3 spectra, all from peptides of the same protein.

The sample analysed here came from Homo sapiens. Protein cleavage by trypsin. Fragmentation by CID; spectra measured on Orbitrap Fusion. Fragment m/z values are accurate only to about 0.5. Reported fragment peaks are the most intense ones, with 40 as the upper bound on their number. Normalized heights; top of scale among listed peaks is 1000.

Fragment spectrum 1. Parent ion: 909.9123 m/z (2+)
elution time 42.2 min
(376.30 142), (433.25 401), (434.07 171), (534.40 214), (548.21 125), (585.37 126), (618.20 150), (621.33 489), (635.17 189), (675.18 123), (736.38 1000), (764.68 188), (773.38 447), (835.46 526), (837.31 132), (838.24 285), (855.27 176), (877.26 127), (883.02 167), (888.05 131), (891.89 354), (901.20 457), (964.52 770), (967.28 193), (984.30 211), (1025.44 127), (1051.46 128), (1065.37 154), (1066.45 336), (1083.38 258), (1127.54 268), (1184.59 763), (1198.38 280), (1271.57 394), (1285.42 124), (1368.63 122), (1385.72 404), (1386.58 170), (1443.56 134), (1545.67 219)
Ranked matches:
#1 C[Carbamidomethyl]IC[Carbamidomethyl]NSGYEVDSTGK[TMT6plex] - very strong
Peak annotations:
(376.30 142) y(1), (433.25 401) y(2), (434.07 171) b(3), (534.40 214) y(3), (548.21 125) b(4), (585.37 126) unassigned, (618.20 150) b(5)-17, (621.33 489) y(4), (635.17 189) b(5), (675.18 123) b(6)-17, (736.38 1000) y(5), (764.68 188) unassigned, (773.38 447) y(12)^2, (835.46 526) y(6), (837.31 132) b(7)-18, (838.24 285) b(7)-17, (855.27 176) b(7), (877.26 127) unassigned, (883.02 167) unassigned, (888.05 131) unassigned, (891.89 354) unassigned, (901.20 457) precursor-18^2, (964.52 770) y(7), (967.28 193) b(8)-17, (984.30 211) b(8), (1025.44 127) unassigned, (1051.46 128) unassigned, (1065.37 154) b(9)-18, (1066.45 336) unassigned, (1083.38 258) b(9), (1127.54 268) y(8), (1184.59 763) y(9), (1198.38 280) b(10), (1271.57 394) y(10), (1285.42 124) b(11), (1368.63 122) y(11)-17, (1385.72 404) y(11), (1386.58 170) unassigned, (1443.56 134) b(13), (1545.67 219) y(12)

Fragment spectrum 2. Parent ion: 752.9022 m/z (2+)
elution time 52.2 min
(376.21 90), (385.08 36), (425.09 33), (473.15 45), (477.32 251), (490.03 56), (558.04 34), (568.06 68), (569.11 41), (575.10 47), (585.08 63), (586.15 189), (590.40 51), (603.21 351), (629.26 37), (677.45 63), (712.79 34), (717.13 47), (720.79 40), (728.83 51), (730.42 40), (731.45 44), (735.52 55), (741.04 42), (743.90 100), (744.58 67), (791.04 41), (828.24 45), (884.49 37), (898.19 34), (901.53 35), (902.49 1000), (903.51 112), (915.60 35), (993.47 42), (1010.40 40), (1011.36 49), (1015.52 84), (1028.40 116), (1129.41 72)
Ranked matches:
#1 C[Carbamidomethyl]SNQLPQSITK[TMT6plex] - very strong
Peak annotations:
(376.21 90) y(1), (385.08 36) unassigned, (425.09 33) unassigned, (473.15 45) b(4)-17, (477.32 251) y(2), (490.03 56) b(4), (558.04 34) unassigned, (568.06 68) unassigned, (569.11 41) unassigned, (575.10 47) unassigned, (585.08 63) b(5)-18, (586.15 189) b(5)-17, (590.40 51) y(3), (603.21 351) b(5), (629.26 37) unassigned, (677.45 63) y(4), (712.79 34) unassigned, (717.13 47) unassigned, (720.79 40) unassigned, (728.83 51) unassigned, (730.42 40) unassigned, (731.45 44) unassigned, (735.52 55) unassigned, (741.04 42) unassigned, (743.90 100) precursor-18^2, (744.58 67) unassigned, (791.04 41) unassigned, (828.24 45) b(7), (884.49 37) y(6)-18, (898.19 34) b(8)-17, (901.53 35) unassigned, (902.49 1000) y(6), (903.51 112) y(6)+i, (915.60 35) unassigned, (993.47 42) unassigned, (1010.40 40) b(9)-18, (1011.36 49) b(9)-17, (1015.52 84) y(7), (1028.40 116) b(9), (1129.41 72) b(10)

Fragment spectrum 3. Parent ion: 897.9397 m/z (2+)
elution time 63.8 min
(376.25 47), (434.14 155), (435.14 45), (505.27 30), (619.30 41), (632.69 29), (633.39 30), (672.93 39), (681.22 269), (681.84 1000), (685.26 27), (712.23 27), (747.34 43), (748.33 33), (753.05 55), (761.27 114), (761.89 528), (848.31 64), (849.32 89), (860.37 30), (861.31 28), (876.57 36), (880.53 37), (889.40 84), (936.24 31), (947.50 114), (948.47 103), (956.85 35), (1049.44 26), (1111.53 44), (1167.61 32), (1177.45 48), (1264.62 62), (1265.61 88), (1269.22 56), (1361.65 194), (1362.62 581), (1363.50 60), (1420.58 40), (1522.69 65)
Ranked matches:
#1 C[Carbamidomethyl]IC[Carbamidomethyl]PPGYSLQNEK[TMT6plex] - very strong
Peak annotations:
(376.25 47) y(1), (434.14 155) b(3), (435.14 45) b(3)+i, (505.27 30) y(2), (619.30 41) y(3), (632.69 29) unassigned, (633.39 30) unassigned, (672.93 39) unassigned, (681.22 269) unassigned, (681.84 1000) y(10)^2, (685.26 27) b(6), (712.23 27) unassigned, (747.34 43) y(4), (748.33 33) unassigned, (753.05 55) unassigned, (761.27 114) y(11)^2, (761.89 528) unassigned, (848.31 64) b(7), (849.32 89) unassigned, (860.37 30) y(5), (861.31 28) unassigned, (876.57 36) unassigned, (880.53 37) unassigned, (889.40 84) unassigned, (936.24 31) unassigned, (947.50 114) y(6), (948.47 103) unassigned, (956.85 35) unassigned, (1049.44 26) unassigned, (1111.53 44) unassigned, (1167.61 32) y(8), (1177.45 48) unassigned, (1264.62 62) y(9), (1265.61 88) unassigned, (1269.22 56) unassigned, (1361.65 194) y(10), (1362.62 581) unassigned, (1363.50 60) unassigned, (1420.58 40) unassigned, (1522.69 65) unassigned

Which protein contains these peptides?
Fibrillin-1 (FBN1, P35555).